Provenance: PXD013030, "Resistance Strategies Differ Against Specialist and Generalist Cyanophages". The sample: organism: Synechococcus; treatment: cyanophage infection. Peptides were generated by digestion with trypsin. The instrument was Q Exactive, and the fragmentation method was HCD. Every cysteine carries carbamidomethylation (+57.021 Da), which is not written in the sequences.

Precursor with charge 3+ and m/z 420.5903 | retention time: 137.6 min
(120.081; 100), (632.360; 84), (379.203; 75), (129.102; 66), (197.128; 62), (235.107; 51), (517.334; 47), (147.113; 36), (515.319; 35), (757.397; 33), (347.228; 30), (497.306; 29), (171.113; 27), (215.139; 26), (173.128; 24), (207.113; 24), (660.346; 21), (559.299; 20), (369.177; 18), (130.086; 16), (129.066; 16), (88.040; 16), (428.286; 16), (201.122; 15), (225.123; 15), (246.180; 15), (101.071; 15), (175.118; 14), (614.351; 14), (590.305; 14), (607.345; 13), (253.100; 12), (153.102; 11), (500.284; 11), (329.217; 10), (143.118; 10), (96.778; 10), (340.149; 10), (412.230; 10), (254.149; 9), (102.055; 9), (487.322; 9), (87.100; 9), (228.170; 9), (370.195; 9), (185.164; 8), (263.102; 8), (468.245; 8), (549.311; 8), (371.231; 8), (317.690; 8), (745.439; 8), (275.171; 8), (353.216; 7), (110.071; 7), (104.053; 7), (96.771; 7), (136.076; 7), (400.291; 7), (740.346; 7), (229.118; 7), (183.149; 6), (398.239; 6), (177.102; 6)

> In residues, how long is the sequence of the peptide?
Number of residues: 12.

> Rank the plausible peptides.
KVTVSLDGLTVK
Confidence: secure

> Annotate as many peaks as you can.
147.113: y1
246.180: y2
347.228: y3
517.334: y5
632.360: y6
745.439: y7
228.170: b2
329.217: b3
428.286: b4
515.319: b5
129.102: y1-H2O
130.086: y1-NH3
614.351: y6-H2O
497.306: b5-H2O
400.291: a4
487.322: a5
371.231: internal-GLTV
88.040: immonium D

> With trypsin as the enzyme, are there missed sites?
1, located after K1.

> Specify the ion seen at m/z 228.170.
That peak, m/z 228.170, is b2: the first 2 residues (KV), charge 1+.

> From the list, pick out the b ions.
b2, b3, b4 and b5.